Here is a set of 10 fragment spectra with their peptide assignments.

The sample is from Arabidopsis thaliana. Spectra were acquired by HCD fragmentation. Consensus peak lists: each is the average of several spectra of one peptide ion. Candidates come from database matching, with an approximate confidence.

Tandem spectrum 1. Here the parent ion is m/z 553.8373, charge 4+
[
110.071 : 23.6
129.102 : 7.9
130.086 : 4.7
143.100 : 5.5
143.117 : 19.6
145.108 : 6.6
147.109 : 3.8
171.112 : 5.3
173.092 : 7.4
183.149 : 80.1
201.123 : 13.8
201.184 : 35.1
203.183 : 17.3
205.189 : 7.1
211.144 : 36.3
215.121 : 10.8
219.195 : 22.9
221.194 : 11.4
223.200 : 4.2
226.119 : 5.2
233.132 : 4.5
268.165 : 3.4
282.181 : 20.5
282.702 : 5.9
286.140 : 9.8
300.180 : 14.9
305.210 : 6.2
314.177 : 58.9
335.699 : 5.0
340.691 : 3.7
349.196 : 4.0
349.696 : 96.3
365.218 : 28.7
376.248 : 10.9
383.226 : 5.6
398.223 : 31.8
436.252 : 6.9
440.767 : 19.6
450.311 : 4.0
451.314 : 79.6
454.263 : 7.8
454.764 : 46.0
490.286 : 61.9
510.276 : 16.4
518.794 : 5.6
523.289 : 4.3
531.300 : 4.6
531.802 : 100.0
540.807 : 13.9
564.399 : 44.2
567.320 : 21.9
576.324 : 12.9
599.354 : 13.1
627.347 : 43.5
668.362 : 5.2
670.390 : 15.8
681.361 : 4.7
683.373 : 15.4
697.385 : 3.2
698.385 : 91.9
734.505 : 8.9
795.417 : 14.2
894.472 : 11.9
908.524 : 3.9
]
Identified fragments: y1+ = 451.314; y2+ = 564.399; y2++ = 282.702; y4+ = 734.505; b1+ = 376.248; b2+ = 490.286; b3+ = 627.347; b3++ = 314.177; b4+ = 698.385; b4++ = 349.696; b5++ = 398.223; b6+ = 908.524; b6++ = 454.764; b8++ = 540.807; b9++ = 576.324; b11++ = 683.373; b4-NH3+ = 681.361; b4-H2O++ = 340.691; b8-H2O++ = 531.802; b9-H2O++ = 567.320; a3+ = 599.354; a4+ = 670.390; int. AV-CO = 143.117; int. AV = 171.112; int. AT = 173.092; int. PI-CO = 183.149; int. PI = 211.144; int. API = 282.181; int. AVD = 286.140; int. PIAT = 383.226; int. PIATA = 454.263; Imm-H = 110.071; tag ion = 305.210
Leading candidate: (+304.21)-ANHAPIATAVDIGILK(+304.21) - 0.99
Mods: an iTRAQ 8-plex tag on the N-terminus and an iTRAQ 8-plex tag on K16
Molecular formula: C86[13C]14H170N26[15N]2O27
Monoisotopic mass: 2211.3201 Da
Bonds covered: 12 of 15
Protein: ATP synthase epsilon chain, chloroplastic (atpE, P09468)

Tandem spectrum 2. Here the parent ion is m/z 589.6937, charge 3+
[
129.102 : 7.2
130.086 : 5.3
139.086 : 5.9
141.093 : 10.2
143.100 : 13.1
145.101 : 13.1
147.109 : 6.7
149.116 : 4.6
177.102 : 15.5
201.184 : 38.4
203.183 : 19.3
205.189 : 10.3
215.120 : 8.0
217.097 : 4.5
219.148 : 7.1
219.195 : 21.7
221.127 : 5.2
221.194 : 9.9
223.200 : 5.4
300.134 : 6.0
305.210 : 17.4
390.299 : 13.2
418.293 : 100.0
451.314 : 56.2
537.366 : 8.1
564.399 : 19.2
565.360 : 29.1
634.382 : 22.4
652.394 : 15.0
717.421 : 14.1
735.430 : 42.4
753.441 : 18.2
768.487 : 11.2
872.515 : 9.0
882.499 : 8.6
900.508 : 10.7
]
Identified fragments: y1+ = 451.314; y2+ = 564.399; y4+ = 768.487; b1+ = 418.293; b2+ = 565.360; b3+ = 652.394; b4+ = 753.441; b5+ = 900.508; b3-H2O+ = 634.382; b4-H2O+ = 735.430; b5-H2O+ = 882.499; a1+ = 390.299; a2+ = 537.366; a5+ = 872.515; tag ion = 305.210
Leading candidate: (+304.21)-IFSTFVGFLK(+304.21) - 0.99
Mods: an iTRAQ 8-plex tag on the N-terminus and an iTRAQ 8-plex tag on K10
Molecular formula: C73[13C]14H135N17[15N]2O19
Monoisotopic mass: 1766.0592 Da
Bonds covered: 8 of 9
Protein: Glutathione S-transferase DHAR3, chloroplastic (DHAR3, Q8LE52)

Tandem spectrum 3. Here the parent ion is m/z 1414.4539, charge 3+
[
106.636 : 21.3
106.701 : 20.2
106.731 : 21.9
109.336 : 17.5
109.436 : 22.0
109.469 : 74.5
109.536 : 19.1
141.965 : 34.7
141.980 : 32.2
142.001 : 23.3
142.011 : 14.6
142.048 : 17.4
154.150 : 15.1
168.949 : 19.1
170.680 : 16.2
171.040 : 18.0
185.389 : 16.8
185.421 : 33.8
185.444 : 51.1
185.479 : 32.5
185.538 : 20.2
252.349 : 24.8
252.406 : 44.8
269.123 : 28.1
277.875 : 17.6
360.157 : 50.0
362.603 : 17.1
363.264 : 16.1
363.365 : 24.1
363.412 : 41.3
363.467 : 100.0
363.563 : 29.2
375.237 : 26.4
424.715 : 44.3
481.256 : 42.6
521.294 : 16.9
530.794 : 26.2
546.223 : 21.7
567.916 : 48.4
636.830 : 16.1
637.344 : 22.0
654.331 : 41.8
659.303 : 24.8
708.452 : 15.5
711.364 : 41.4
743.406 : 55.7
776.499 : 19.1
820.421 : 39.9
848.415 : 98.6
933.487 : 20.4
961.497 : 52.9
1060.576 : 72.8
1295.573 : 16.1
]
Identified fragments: y3+ = 375.237; y7+ = 743.406; b3+ = 654.331; b4+ = 711.364; b5+ = 848.415; b5++ = 424.715; b6+ = 961.497; b6++ = 481.256; b7+ = 1060.576; b7++ = 530.794; b9++ = 636.830; b14++ = 933.487; b2-H2O+ = 521.294; a5+ = 820.421; int. PDF = 360.157; int. PDFIAD = 659.303
Leading candidate: (+304.21)-FSDGHIVPDFIADFISIPN(+0.98)GVLPPVLK(+304.21)PGVDISR - 0.90
Mods: an iTRAQ 8-plex tag on the N-terminus, deamidation on N19 and an iTRAQ 8-plex tag on K27
Molecular formula: C184[13C]14H310N46[15N]2O54
Monoisotopic mass: 4240.3397 Da
Bonds covered: 9 of 33
Protein: GDSL esterase/lipase ESM1 (ESM1, Q9LJG3)

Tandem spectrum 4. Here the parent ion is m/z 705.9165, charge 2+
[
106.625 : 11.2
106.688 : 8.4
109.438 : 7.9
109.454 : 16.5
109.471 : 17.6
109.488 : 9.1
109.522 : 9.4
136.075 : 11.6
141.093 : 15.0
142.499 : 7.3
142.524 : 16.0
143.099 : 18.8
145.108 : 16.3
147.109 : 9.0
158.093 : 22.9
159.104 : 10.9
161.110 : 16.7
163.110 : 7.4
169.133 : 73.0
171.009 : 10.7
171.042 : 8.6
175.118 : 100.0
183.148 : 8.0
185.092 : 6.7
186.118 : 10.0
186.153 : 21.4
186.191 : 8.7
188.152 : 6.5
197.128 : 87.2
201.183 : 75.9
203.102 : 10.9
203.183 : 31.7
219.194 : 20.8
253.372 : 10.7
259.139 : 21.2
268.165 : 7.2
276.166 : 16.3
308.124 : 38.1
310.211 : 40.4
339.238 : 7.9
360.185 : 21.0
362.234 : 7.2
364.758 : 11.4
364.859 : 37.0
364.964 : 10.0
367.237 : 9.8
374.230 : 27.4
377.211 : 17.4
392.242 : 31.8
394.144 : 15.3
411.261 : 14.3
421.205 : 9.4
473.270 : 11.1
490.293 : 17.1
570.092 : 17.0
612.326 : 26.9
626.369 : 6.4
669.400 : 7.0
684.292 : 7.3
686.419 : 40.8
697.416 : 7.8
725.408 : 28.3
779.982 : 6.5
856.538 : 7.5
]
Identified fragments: y1+ = 175.118; y2+ = 276.166; y3+ = 377.211; y4+ = 490.293; y6+ = 686.419; b1+ = 392.242; b3+ = 612.326; b4+ = 725.408; y1-NH3+ = 158.093; y2-NH3+ = 259.139; y3-NH3+ = 360.185; y4-NH3+ = 473.270; y6-NH3+ = 669.400; a4+ = 697.416; int. GLP = 268.165; int. LPV = 310.211; int. GLPV = 367.237; int. PVIT = 411.261; Imm-Y = 136.075
Leading candidate: (+304.21)-SYGLPVITTR - 0.99
Mods: an iTRAQ 8-plex tag on the N-terminus
Molecular formula: C57[13C]7H107N16[15N]O18
Monoisotopic mass: 1409.8185 Da
Bonds covered: 7 of 9

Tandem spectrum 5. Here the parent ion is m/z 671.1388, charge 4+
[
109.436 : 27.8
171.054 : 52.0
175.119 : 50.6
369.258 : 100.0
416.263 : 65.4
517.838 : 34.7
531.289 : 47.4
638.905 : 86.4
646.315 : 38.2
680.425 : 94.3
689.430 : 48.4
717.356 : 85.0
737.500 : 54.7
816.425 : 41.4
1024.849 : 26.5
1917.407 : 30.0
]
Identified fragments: y1+ = 175.119; y3+ = 416.263; y4+ = 531.289; y5+ = 646.315; y6+ = 717.356; y7+ = 816.425; b1+ = 737.500; b1++ = 369.258; b4++ = 517.838; b6++ = 638.905; b7++ = 689.430; b7-H2O++ = 680.425
Leading candidate: (+304.21)-K(+304.21)PISLETLFEVVADDLQR - 0.99
Mods: an iTRAQ 8-plex tag on the N-terminus and an iTRAQ 8-plex tag on K1
Molecular formula: C107[13C]14H201N29[15N]2O36
Monoisotopic mass: 2680.5261 Da
Bonds covered: 10 of 17
Protein: Solanesyl diphosphate synthase 2, chloroplastic (SPS2, Q76FS5)

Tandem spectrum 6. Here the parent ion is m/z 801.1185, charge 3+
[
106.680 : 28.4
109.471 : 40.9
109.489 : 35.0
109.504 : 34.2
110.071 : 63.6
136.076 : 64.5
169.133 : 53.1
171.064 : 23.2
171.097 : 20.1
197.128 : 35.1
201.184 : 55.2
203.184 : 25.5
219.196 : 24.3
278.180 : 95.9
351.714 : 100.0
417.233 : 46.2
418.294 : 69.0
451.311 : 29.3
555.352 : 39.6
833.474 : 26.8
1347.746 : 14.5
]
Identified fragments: y1+ = 451.311; b1+ = 418.294; b2+ = 555.352; b2++ = 278.180; b3++ = 351.714; b4++ = 417.233; int. PV-CO = 169.133; int. PV = 197.128; Imm-H = 110.071; Imm-Y = 136.076
Leading candidate: (+304.21)-IHFMLSSYAPVISAEK(+304.21) - 0.90
Mods: an iTRAQ 8-plex tag on the N-terminus and an iTRAQ 8-plex tag on K16
Molecular formula: C97[13C]14H177N25[15N]2O29S
Monoisotopic mass: 2400.3337 Da
Bonds covered: 5 of 15

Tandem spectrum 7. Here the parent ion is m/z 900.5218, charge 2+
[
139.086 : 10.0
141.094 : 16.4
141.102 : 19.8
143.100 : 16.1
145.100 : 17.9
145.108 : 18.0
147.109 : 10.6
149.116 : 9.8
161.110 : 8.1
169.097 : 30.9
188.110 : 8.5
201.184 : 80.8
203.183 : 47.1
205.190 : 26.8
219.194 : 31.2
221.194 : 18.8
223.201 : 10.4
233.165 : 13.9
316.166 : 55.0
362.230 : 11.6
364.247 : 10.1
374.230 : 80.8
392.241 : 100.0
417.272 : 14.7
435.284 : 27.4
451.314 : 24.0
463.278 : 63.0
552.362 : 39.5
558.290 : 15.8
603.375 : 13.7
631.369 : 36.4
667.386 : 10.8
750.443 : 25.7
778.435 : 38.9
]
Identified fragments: y1+ = 451.314; y2+ = 552.362; y3+ = 667.386; b1+ = 392.241; b2+ = 463.278; b4+ = 631.369; b5+ = 778.435; a1+ = 364.247; a2+ = 435.284; a4+ = 603.375; a5+ = 750.443; int. PAF = 316.166; int. PAFIE = 558.290
Leading candidate: (+304.21)-SAPAFIELDTK(+304.21) - 0.99
Mods: an iTRAQ 8-plex tag on the N-terminus and an iTRAQ 8-plex tag on K11
Molecular formula: C68[13C]14H134N18[15N]2O24
Monoisotopic mass: 1799.0290 Da
Bonds covered: 7 of 10
Protein: ATP synthase subunit beta, chloroplastic (atpB, P19366)

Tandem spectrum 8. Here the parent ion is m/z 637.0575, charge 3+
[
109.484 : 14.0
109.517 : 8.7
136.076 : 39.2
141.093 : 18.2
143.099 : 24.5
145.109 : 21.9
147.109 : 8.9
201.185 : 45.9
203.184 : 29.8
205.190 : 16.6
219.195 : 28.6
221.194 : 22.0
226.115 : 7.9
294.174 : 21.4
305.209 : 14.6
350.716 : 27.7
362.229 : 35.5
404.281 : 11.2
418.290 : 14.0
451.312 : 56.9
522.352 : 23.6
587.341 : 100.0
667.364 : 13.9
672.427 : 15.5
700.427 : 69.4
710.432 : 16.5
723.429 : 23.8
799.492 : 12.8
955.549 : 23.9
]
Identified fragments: y1+ = 451.312; y2+ = 522.352; y4+ = 710.432; b1+ = 362.229; b3+ = 587.341; b4+ = 700.427; b5+ = 799.492; b7-H2O+ = 955.549; a4+ = 672.427; int. PQ = 226.115; tag ion = 305.209
Leading candidate: (+304.21)-GPQIVSSIISTAK(+304.21) - 0.99
Mods: an iTRAQ 8-plex tag on the N-terminus and an iTRAQ 8-plex tag on K13
Molecular formula: C71[13C]14H149N21[15N]2O25
Monoisotopic mass: 1908.1505 Da
Bonds covered: 7 of 12
Protein: Magnesium-chelatase subunit ChlH, chloroplastic (CHLH, Q9FNB0)

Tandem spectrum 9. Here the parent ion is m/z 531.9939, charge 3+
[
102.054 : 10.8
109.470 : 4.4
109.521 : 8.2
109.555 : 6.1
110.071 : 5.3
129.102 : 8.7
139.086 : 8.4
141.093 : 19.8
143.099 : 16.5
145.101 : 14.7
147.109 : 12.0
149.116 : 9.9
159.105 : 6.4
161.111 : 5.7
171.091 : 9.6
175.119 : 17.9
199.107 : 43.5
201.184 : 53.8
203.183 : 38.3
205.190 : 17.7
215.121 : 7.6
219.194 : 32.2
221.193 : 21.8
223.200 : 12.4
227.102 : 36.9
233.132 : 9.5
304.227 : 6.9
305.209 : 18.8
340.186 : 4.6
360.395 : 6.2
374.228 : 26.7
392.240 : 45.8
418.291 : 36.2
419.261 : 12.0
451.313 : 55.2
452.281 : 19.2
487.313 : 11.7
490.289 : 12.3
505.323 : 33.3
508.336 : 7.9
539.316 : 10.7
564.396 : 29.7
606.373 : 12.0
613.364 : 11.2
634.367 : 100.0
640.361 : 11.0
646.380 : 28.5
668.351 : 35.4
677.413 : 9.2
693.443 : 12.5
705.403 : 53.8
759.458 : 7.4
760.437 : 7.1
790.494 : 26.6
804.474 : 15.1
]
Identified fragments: y1+ = 451.313; y2+ = 564.396; y3+ = 693.443; y4+ = 790.494; b1+ = 392.240; b2+ = 505.323; b3+ = 634.367; b4+ = 705.403; b5+ = 804.474; b2-H2O+ = 487.313; a3+ = 606.373; a4+ = 677.413; int. PEL = 340.186; Imm-E = 102.054; tag ion = 305.209
Leading candidate: (+304.21)-SIEAVPELK(+304.21) - 0.99
Mods: an iTRAQ 8-plex tag on the N-terminus and an iTRAQ 8-plex tag on K9
Molecular formula: C58[13C]14H124N16[15N]2O21
Monoisotopic mass: 1592.9599 Da
Bonds covered: 8 of 8
Protein: Large ribosomal subunit protein eL6z (RPL6A, Q9FZ76)

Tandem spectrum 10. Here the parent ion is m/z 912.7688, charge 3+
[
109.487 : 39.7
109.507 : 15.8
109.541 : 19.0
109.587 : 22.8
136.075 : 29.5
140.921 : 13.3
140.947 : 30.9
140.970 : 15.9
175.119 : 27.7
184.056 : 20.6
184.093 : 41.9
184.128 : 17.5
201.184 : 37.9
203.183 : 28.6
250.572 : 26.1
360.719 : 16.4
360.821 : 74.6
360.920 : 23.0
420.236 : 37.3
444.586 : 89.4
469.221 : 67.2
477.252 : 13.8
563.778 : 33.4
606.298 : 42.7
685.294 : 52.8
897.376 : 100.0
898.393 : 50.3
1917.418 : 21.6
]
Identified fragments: y1+ = 175.119; y3+ = 469.221; y5+ = 685.294; y7+ = 897.376; b1+ = 420.236; b2+ = 477.252; b3+ = 606.298; b5+ = 898.393; Imm-Y = 136.075
Leading candidate: (+304.21)-DGEYEPAEK(+304.21)PDPDTDYMR - 0.90
Mods: an iTRAQ 8-plex tag on the N-terminus and an iTRAQ 8-plex tag on K9
Molecular formula: C104[13C]14H178N28[15N]2O42S
Monoisotopic mass: 2735.2846 Da
Bonds covered: 8 of 17
Protein: Phospholipase D alpha 1 (PLDALPHA1, Q38882)